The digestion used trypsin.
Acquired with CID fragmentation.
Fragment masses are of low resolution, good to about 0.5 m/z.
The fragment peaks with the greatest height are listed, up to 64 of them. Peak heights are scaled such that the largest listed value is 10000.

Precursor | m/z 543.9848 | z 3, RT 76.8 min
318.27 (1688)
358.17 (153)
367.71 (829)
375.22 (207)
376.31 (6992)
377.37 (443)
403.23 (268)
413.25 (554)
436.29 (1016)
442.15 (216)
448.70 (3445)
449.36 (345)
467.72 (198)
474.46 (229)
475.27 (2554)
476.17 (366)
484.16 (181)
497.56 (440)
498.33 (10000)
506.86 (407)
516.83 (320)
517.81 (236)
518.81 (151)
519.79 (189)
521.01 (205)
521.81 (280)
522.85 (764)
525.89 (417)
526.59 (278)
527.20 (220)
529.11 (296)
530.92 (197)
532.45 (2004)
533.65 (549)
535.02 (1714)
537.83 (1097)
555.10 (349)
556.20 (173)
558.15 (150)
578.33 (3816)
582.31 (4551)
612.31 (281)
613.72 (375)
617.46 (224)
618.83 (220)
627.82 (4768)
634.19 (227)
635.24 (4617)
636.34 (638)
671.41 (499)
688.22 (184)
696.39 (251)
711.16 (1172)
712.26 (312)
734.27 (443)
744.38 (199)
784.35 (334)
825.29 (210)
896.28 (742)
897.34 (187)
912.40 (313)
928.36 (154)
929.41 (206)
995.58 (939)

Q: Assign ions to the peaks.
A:
- y3++, 318.27
- y4++, 367.71
- y1+, 376.31
- y1+ M+1, 377.37
- y5++, 403.23
- b7++, 448.70
- y2+, 475.27
- y2+ M+1, 476.17
- b8++, 498.33
- parent-H2O+++, 537.83
- b9++, 578.33
- b10++, 627.82
- y3+, 635.24
- y3+ M+1, 636.34
- b5+, 696.39
- y4+, 734.27
- b6+, 825.29
- b7+, 896.28
- b7+ M+1, 897.34
- b8+, 995.58

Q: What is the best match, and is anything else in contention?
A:
1. (tmt)-QPGLAEAVC(cam)VK(tmt) | near certain

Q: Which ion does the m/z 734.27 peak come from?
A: Ion y4+ is the peak at m/z 734.27: the last 4 residues (VCVK), charge 1+.

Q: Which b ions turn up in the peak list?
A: b5, b6, b7, b8, b9 and b10.

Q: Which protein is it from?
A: Rho family-interacting cell polarization regulator 1 (Ripor1, Q68FE6), residues 1008 to 1018.